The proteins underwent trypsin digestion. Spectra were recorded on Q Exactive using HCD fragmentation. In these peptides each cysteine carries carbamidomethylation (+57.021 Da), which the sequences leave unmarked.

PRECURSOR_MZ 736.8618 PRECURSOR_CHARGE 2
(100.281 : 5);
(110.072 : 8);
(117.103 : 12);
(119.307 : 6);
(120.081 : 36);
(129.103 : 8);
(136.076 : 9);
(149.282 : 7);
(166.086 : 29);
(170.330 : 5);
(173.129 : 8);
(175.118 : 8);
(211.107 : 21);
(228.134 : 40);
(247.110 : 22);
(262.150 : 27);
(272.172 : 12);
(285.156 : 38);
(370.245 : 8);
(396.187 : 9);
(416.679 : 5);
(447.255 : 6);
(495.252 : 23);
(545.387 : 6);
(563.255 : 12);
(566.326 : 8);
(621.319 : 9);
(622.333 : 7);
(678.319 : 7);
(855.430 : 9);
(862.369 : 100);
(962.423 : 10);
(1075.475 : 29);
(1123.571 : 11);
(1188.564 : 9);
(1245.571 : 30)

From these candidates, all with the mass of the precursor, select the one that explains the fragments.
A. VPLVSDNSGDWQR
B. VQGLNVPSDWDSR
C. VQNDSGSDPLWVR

VQGLNVPSDWDSR, labeled B. Series b and y, matched ions: 2 for A, 9 for B and 3 for C.

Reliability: confident, 99%
Labelled peaks: 175.118 = y1+; 211.107 = b2-NH3+; 228.134 = b2+; 262.150 = y2+; 285.156 = b3+; 495.252 = b5-NH3+; 563.255 = y4+; 678.319 = y12-H2O++; 862.369 = y7+; 1075.475 = y9+; 1188.564 = y10+; 1245.571 = y11+